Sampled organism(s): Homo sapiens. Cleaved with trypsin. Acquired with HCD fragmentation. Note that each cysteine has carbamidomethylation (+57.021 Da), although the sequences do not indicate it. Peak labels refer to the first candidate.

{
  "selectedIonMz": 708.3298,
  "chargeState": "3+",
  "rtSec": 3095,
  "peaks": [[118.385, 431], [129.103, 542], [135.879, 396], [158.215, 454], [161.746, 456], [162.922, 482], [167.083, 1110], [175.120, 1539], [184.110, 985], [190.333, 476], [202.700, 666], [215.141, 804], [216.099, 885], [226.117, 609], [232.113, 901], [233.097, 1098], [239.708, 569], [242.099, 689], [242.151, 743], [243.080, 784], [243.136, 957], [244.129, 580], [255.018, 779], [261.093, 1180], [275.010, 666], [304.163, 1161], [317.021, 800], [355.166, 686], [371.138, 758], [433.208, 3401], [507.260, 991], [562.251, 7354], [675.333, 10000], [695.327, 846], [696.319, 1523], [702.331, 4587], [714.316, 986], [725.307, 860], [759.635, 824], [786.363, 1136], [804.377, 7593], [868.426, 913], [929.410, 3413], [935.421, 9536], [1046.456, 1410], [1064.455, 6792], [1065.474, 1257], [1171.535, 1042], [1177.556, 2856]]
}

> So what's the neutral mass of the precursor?
2121.968 Da; that is (m/z − 1.00728) times 3.

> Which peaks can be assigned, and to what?
175.120	y1
304.163	y2
433.208	y3
562.251	y4
675.333	y5
804.377	y6
935.421	y7
1064.455	y8
1177.556	y9
786.363	y6-H2O
1046.456	y8-H2O
242.099	b2-H2O
243.080	b2-NH3
371.138	b3-H2O
714.316	b6-NH3
929.410	b8-NH3
1171.535	b10-NH3
232.113	a2
702.331	precursor-H2O+++
215.141	internal LE-CO
216.099	internal SQ
233.097	internal ME-CO
242.151	internal QL
243.136	internal LE
244.129	internal DK
261.093	internal ME

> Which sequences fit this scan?
QMEDKVSQLEMELEEER
Estimated confidence: very high

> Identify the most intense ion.
m/z 675.333 is labelled y5, which refers to the last 5 residues (LEEER), charge 1+.